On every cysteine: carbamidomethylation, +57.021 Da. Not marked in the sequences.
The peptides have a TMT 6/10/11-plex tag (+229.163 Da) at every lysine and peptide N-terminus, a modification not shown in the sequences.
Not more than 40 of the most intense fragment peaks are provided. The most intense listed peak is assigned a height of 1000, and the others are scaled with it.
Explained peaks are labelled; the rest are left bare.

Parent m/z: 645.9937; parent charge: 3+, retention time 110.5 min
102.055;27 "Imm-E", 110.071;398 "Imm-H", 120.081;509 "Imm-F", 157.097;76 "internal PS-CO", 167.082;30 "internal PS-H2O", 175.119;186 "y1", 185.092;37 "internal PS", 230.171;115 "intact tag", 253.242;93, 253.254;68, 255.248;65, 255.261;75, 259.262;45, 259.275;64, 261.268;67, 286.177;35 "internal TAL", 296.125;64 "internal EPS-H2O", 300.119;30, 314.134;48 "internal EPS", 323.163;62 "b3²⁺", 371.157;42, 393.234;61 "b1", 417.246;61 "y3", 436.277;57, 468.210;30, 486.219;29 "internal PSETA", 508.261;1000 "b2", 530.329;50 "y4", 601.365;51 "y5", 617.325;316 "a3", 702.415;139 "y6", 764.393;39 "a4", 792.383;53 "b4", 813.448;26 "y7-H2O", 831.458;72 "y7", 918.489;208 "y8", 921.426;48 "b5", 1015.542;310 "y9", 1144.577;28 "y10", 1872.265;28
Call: YDHFEPSETALIER
Confidence: confident
Chemical formula: C84[13C]4H131N20[15N]O28; Error: +0.8 ppm; Explained intensity: 86%; Bond coverage: 12 of 13; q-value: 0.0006; From protein: Small ribosomal subunit protein mS39 (MGAL_10B016684, A0A8B6H645); Protein positions: 146-159; Precursor neutral mass: 1934.959 Da; Order not fixed by the main ion series: I12-E13

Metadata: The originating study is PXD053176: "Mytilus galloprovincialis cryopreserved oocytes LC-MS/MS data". This one is from Mytilus galloprovincialis. The sample: material: oocytes; multiplexed conditions: seawater control, DMSO 1.5 M, ethylene glycol 1.5 M, each cryoprotectant with flash freezing or monitored slow freezing; fraction: 2. Peptides were generated by digestion with trypsin. MS used: LTQ Orbitrap Elite.